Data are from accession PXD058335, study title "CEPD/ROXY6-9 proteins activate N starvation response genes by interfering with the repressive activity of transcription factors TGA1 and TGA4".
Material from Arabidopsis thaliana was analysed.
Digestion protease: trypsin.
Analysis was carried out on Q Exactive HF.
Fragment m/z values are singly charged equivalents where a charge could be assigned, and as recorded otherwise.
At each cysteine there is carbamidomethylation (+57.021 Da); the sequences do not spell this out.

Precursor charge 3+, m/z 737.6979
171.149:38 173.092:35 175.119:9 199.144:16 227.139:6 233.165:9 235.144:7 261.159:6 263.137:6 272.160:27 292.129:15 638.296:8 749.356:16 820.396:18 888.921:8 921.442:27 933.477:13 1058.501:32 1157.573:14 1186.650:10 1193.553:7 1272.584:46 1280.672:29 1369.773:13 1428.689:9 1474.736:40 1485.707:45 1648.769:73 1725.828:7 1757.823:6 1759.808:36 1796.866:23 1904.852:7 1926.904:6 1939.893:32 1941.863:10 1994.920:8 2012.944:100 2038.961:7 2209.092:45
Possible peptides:
  VVSEAD[Dehydrated]GYQPHLIAPEQGYR	long shot
Fragment matches:
* 171.149 = a2
* 175.119 = y1
* 199.144 = b2
* 749.356 = y6
* 820.396 = y7
* 933.477 = y8
* 1280.672 = y11
* 1725.828 = y15
* 1796.866 = y16
* 1994.920 = y18-18
* 2012.944 = y18